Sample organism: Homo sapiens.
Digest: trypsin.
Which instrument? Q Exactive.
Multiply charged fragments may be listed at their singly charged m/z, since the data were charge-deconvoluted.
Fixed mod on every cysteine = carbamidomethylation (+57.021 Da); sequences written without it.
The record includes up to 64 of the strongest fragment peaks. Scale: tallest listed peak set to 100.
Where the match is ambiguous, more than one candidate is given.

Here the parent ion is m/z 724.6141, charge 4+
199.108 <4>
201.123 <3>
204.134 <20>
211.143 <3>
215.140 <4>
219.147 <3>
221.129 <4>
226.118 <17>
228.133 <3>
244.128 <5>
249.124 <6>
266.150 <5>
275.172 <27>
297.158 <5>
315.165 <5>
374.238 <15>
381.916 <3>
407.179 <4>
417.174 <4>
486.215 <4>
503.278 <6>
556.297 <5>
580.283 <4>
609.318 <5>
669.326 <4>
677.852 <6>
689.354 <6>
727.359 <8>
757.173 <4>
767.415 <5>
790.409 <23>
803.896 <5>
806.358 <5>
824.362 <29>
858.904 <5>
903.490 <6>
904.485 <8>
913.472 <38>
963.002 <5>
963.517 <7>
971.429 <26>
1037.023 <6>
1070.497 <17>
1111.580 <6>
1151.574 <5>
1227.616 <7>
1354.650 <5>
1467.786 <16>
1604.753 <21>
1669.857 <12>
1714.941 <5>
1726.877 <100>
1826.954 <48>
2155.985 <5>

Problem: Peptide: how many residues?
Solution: A total of 26 residues.

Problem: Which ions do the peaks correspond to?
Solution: 1726.877 = y16, 913.472 = y17++, 824.362 = b7, 275.172 = y3, 971.429 = b8, 790.409 = y7, 204.134 = y2, 226.118 = b2-H2O, 1070.497 = b9, 1467.786 = y13, 374.238 = y4, 904.485 = y17-H2O++, 677.852 = y12++, 249.124 = internal-TF, 689.354 = y6, 903.490 = y8, 1111.580 = y10, 503.278 = y5, 244.128 = b2, 963.002 = y18++, 297.158 = b3-H2O, 556.297 = y10++, 609.318 = y17+++, 806.358 = b7-H2O, 315.165 = b3, 221.129 = internal-TF-CO, 215.140 = internal-LT, 486.215 = b8++, 417.174 = internal-TWE, 228.133 = internal-VAG

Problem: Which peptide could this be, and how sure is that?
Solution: DKATFTCFVVGSDLKDAHLTWEVAGK - 0.99

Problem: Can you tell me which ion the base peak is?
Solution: The signal at m/z 1726.877 corresponds to y16, namely the last 16 residues (GSDLKDAHLTWEVAGK), charge 1+.

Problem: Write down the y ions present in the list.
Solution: y2, y3, y4, y5, y6, y7, y8, y10, y12, y13, y16, y17 and y18.

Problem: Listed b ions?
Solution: b2, b3, b7, b8 and b9.